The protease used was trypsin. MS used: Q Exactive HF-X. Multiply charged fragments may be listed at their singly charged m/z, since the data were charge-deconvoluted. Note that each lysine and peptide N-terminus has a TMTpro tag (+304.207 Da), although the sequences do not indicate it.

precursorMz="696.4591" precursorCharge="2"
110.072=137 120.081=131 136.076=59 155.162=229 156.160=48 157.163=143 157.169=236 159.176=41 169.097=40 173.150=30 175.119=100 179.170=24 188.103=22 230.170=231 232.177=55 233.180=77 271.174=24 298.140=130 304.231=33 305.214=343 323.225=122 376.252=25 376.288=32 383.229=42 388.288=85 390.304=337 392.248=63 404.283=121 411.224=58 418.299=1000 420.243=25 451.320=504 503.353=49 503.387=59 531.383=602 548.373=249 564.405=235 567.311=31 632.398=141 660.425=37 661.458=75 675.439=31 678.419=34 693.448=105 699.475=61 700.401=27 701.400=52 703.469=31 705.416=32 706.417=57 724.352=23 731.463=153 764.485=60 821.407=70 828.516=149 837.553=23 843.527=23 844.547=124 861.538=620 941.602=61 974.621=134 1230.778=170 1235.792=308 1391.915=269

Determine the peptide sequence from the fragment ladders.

The precursor is at m/z 696.4591, its charge is 2+, and its neutral mass is 1390.904 Da.

y fragments, read from the C-terminus, starting with one water and one proton (19.018):
y1 451.320: +432.302 = K(+304.21)
y2 564.405: +113.085 = L/I
y3 693.448: +129.043 = E
y4 764.485: +71.037 = A
y5 861.538: +97.053 = P
y6 974.621: +113.083 = L/I
What is left from the last y ion to MH+: 417.29 = L/I with the terminal +304.21

b series from the N-terminal end, starting value H+ (1.007):
b1 418.299: +417.292 = L/I with the terminal +304.21
b2 531.383: +113.084 = L/I
b4 699.475: +168.092 = a gap that could be A + P
b5 828.516: +129.041 = E
b6 941.602: +113.086 = L/I
Beyond the last b ion, up to the whole peptide (MH+, less water): 432.30 = K(+304.21)

Calculated mass 1390.904 Da; matched peptide LLPAEIK. The ladders do not distinguish L from I.

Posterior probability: 0.99
Peak annotations: internal PA (169.10), internal PAE (298.14), tag ion (305.21), a1 (390.30), internal LPAE (411.22), b1 (418.30), y1 (451.32), a2 (503.39), b2 (531.38), y2 (564.41), y3-H2O (675.44), y3 (693.45), b4 (699.48), y4 (764.49), b5 (828.52), y5-H2O (843.53), y5 (861.54), b6 (941.60), y6 (974.62), p (1391.92)